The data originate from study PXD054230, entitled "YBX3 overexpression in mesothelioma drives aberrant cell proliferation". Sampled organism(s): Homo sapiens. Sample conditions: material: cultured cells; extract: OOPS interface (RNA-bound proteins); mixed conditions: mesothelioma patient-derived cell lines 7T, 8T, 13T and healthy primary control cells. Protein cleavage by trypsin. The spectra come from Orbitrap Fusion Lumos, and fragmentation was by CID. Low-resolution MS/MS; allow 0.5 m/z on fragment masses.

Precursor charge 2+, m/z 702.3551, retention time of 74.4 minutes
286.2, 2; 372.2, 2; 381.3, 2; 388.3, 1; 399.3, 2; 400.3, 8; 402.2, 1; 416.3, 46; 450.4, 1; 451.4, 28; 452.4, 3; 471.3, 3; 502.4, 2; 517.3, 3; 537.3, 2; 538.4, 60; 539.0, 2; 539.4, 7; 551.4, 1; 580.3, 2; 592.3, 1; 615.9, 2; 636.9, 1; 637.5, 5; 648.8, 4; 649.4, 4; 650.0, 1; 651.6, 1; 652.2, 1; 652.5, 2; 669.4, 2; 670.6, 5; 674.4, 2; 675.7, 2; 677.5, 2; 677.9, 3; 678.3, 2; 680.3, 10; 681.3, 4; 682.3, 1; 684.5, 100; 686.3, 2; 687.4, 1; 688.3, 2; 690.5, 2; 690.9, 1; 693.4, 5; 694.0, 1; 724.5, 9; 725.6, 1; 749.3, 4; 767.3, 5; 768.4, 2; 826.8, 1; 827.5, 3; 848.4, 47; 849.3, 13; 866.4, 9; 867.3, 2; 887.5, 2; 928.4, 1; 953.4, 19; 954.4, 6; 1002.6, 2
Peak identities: y1 = 451.4, y2 = 538.4, y3 = 637.5, y4 = 724.5, b4 = 517.3, b5 = 680.3, b6 = 767.3, b7 = 866.4, b8 = 953.4, b6-H2O = 749.3, b7-H2O = 848.4, p-H2O 2+ = 693.4, y1 isotope = 452.4, b5 isotope = 681.3, y4 isotope = 725.6, b6 isotope = 768.4, b7-H2O isotope = 849.3, b7 isotope = 867.3, b8 isotope = 954.4
Candidate sequences:
  (+42.01)-MEVDYSVSK(+304.21) | 99%
Elemental formula: C55[13C]7H99N11[15N]2O21S
Theoretical neutral mass: 1402.6975 Da
Precursor mass error: -1.3 ppm
Share of listed intensity explained: 50%
Protein: Insulin-like growth factor 2 mRNA-binding protein 2 (IGF2BP2, Q9Y6M1)
Position in protein: 69-77
Residues whose order the peaks leave open: M1-D4